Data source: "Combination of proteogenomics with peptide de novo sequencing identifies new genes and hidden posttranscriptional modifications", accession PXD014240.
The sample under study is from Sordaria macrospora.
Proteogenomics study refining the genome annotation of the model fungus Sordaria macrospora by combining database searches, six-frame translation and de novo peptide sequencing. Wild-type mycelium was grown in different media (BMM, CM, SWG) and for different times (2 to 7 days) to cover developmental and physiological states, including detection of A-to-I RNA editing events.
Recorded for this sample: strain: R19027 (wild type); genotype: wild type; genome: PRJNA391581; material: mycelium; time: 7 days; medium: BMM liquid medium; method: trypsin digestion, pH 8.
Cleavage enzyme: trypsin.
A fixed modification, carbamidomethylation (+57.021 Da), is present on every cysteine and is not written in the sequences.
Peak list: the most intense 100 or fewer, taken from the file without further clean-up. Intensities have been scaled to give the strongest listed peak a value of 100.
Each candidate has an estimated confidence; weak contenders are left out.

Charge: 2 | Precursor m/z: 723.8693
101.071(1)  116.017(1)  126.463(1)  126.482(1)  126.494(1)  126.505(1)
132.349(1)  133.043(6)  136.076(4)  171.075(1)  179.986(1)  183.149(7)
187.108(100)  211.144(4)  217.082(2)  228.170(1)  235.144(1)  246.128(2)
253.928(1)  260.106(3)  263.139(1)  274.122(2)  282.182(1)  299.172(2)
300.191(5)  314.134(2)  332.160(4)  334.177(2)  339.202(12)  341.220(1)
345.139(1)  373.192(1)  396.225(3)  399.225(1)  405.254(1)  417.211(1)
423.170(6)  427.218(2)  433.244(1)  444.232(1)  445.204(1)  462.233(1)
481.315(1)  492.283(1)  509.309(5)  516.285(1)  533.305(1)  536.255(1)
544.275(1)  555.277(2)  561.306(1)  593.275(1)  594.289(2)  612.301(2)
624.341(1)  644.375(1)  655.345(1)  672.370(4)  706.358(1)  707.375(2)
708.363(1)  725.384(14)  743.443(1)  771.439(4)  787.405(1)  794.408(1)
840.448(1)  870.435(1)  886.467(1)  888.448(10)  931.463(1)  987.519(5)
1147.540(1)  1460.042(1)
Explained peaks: 187.108 = y2 +PA | 300.191 = y3 +L | 217.082 = b2 +TD | 314.134 = b3 +P | 427.218 = b4 +I | 555.277 = b5 +Q | 612.301 = b6 +G | 888.448 = b8 +LY | 987.519 = b9 +V | 1147.540 = b10 +C | 282.182 = y3-18 | 594.289 = b6-18 | 707.375 = b7-18 | 708.363 = b7-17 | 870.435 = b8-18 | 399.225 = a4 | 183.149 = internal PI-28 | 211.144 = internal PI | 235.144 = internal YV-28 | 246.128 = internal CL-28 | 260.106 = internal VC | 263.139 = internal YV | 274.122 = internal CL | 299.172 = internal IQG | 334.177 = internal GLY | 339.202 = internal PIQ | 373.192 = internal VCL | 396.225 = internal PIQG | 423.170 = internal YVC | 433.244 = internal GLYV | 462.233 = internal QGLY | 509.309 = internal PIQGL | 536.255 = internal LYVC | 672.370 = internal PIQGLY | 101.071 = immonium Q | 133.043 = immonium C(cam) | 136.076 = immonium Y
Leading candidate: TDPIQGLYVCLPA
Confidence in the match: very high
Formula: C65H103N15O20S
Precursor mass error: +1.1 ppm
Bonds covered: 9 of 12
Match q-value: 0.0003
From protein: Uncharacterized protein (SMACR_07978, A0A8S8ZTL5)
Protein positions: 97-109
Precursor neutral mass: 1445.724 Da
Order not shown by the fragments: T1-D2, L7-Y8, P12-A13